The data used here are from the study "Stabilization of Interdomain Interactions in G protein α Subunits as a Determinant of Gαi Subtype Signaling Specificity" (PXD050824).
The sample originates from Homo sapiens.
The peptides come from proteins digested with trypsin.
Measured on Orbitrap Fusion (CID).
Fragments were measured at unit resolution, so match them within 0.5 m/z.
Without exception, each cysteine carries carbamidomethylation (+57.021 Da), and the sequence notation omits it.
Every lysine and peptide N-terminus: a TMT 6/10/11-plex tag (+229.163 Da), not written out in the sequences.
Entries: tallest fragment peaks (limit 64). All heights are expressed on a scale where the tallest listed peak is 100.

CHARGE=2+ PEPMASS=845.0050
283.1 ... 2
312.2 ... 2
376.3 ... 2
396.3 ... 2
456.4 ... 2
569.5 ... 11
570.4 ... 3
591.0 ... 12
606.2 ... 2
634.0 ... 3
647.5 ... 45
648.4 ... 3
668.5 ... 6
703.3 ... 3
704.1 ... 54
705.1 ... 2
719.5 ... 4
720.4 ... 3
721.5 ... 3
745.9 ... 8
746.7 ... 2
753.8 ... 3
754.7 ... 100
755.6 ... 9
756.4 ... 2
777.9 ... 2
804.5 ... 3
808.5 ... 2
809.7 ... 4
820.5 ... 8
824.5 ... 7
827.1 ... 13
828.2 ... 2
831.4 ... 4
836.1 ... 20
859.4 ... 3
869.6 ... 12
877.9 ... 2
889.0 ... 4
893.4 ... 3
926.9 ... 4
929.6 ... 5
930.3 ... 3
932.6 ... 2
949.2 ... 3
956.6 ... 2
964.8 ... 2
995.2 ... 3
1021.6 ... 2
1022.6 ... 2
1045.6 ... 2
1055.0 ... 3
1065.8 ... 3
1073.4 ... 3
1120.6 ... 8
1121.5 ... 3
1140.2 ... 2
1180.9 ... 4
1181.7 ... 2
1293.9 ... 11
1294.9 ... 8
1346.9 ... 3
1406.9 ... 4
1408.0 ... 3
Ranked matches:
#1 LLIVSNPVDILTY [high, 95%]
Elemental formula: C77[13C]4H134N15[15N]O22
Calculated monoisotopic mass: 1687.9963 Da
Intensity explained: 28%
Bond coverage: 10 of 12
Precursor neutral mass: 1687.995 Da
Peak labels:
283.1 y2
396.3 y3
456.4 b2
569.5 b3
570.4 b3 iso1
668.5 b4
755.6 b5
756.4 b5 iso1
820.5 y7
836.1 prec-H2O++
869.6 b6
1021.6 y9
1065.8 b8
1120.6 y10
1121.5 y10 iso1
1180.9 b9
1181.7 b9 iso1
1293.9 b10
1294.9 b10 iso1
1346.9 y12
1406.9 b11
1408.0 b11 iso1